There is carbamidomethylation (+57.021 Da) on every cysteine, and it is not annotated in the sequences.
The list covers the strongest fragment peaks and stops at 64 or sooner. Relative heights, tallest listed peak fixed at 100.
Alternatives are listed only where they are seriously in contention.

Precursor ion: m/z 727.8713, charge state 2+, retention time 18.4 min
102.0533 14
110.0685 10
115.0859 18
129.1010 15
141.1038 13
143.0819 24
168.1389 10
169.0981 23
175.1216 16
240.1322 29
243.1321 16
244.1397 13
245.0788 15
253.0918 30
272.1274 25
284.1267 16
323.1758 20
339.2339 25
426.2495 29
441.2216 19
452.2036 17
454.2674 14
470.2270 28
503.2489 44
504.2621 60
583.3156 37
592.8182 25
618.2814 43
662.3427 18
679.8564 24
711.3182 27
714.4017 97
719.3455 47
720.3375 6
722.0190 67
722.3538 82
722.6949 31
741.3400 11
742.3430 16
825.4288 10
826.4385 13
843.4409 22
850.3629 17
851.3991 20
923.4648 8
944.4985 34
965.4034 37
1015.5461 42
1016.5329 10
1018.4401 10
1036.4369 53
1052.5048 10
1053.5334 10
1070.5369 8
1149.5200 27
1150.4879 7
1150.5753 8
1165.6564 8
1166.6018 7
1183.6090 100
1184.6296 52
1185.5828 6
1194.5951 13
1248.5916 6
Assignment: AAEPAATEPLKDEL
Chance of being right: 0.99
Other candidates: n/a
PTMs: none
Molecular formula: C63H103N15O24
Cleavages seen: 8 of 13
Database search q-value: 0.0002
Observed mass: 1453.728 Da
Order not fixed by the main ion series: P4-A5, P9-L10, K11-D12, E13-L14
Matched peaks:
  102.0533 imm(E)
  115.0859 a2+
  143.0819 b2+
  240.1322 PAA internal
  243.1321 y2-H2O+
  272.1274 b3+
  454.2674 PLKD internal
  470.2270 PAATE internal
  504.2621 y4+
  583.3156 y11-H2O++
  714.4017 y6+
  719.3455 precursor-NH3++
  741.3400 b8+
  825.4288 y7-H2O+
  843.4409 y7+
  944.4985 y8+
  1015.5461 y9+
  1166.6018 y11-NH3+
  1183.6090 y11+
  1194.5951 b12+

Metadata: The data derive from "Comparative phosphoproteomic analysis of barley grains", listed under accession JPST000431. The study asks how abscisic acid signalling through protein phosphorylation changes during after-ripening, when barley seed dormancy is lost. Phosphoproteomes of embryos from barley grains were compared. Conditions of this sample: organism: Hordeum vulgare; material: seed embryo; extract: phosphopeptide enrichment (HAMMOC). Digestion was done with trypsin. Tandem mass spectra were obtained on TripleTOF 5600.